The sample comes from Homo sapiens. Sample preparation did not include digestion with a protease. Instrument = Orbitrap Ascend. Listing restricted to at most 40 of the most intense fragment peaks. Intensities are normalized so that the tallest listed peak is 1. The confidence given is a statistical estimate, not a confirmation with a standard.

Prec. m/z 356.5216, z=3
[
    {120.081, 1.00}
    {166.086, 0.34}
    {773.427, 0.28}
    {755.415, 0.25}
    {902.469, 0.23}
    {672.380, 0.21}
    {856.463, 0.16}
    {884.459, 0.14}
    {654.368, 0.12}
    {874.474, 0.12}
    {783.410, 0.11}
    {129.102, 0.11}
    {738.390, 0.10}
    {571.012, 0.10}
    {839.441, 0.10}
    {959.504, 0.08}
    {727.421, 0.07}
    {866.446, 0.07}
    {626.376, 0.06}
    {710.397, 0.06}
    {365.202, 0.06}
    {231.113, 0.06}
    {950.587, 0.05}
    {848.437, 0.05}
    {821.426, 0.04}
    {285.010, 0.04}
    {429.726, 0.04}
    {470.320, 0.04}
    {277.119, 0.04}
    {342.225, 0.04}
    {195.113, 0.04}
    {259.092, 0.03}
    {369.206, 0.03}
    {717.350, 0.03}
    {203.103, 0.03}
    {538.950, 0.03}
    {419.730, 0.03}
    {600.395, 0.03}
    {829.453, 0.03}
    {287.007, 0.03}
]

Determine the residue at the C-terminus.
F (phenylalanine).

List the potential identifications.
GKRKSDTEF
P(correct): 99%

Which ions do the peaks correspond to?
immonium F 120.081, y1 166.086, y2-H2O 277.119, b3 342.225, b4 470.320, b6-H2O 654.368, b6 672.380, b7-H2O 755.415, b7 773.427, a8 874.474, b8-H2O 884.459, b8 902.469